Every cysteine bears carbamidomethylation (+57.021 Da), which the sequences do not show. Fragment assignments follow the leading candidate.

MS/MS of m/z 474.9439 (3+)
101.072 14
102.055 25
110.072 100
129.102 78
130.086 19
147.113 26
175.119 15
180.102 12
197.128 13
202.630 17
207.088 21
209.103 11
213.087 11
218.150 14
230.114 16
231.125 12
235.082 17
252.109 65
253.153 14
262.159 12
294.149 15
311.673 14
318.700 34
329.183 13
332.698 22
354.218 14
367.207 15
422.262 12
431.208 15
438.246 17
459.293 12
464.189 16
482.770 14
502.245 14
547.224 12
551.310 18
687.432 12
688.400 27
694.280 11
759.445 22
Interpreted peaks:
101.072: imm(Q)
102.055: imm(E)
110.072: imm(H)
129.102: y1-H2O+
130.086: y1-NH3+
147.113: y1+
202.630: b3-H2O++
218.150: y2+
329.183: y3-NH3+
332.698: b5++
422.262: b3+
459.293: y4+
482.770: b8++
551.310: b4+
688.400: y6+
Plausible peptides:
1. RKHELATQIQAK | 0.99
Modifications: none | Elemental formula: C61H107N21O18 | Theoretical neutral mass: 1421.8103 Da | Mass error: -0.3 ppm | Share of listed intensity explained: 49% | Cleavages seen: 7 of 11 | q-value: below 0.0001 | Protein's organism: Dreissena polymorpha | Observed mass: 1421.810 Da
Likely also present: HNPDTENLAHM[Oxidation]K [z=3] - b2+ 252.109, y2+ 294.149, y3+ 431.208, b4+ 464.189, y4+ 502.245, b6+ 694.280

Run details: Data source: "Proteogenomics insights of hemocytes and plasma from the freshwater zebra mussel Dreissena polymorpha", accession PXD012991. The specimen is from Dreissena polymorpha. The proteins were cleaved with trypsin. Instrument of acquisition: Q Exactive.